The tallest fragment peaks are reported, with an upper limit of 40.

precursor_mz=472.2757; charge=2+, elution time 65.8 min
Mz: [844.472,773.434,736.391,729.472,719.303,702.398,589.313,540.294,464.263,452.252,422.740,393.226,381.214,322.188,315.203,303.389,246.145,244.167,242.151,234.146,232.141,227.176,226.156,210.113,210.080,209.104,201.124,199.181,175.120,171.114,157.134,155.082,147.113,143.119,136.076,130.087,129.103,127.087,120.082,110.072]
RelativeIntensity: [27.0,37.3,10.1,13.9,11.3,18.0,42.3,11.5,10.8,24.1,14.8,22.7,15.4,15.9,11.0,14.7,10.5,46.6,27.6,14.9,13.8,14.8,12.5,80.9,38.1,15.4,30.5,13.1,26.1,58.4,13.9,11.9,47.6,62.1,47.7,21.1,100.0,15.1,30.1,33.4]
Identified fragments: 147.113 (y1); 234.146 (y2); 381.214 (y3); 452.252 (y4); 589.313 (y5); 702.398 (y6); 773.434 (y7); 844.472 (y8); 422.740 (y8^2); 171.114 (b2); 242.151 (b3); 129.103 (y1-18); 130.087 (y1-17); 143.119 (a2); 209.104 (internal HA); 322.188 (internal ALH); 393.226 (internal AALH); 110.072 (immonium H); 120.082 (immonium F)
Best match: VAALHAFSK (prob. 99%)
Chemical formula: C44H70N12O11
Mass error: +8.6 ppm
Bonds covered: 8 of 8
Measured neutral mass: 942.537 Da

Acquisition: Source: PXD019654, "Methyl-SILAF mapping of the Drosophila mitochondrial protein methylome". The sample analysed here came from Drosophila melanogaster. The sample was digested using trypsin. Which fragmentation method? HCD.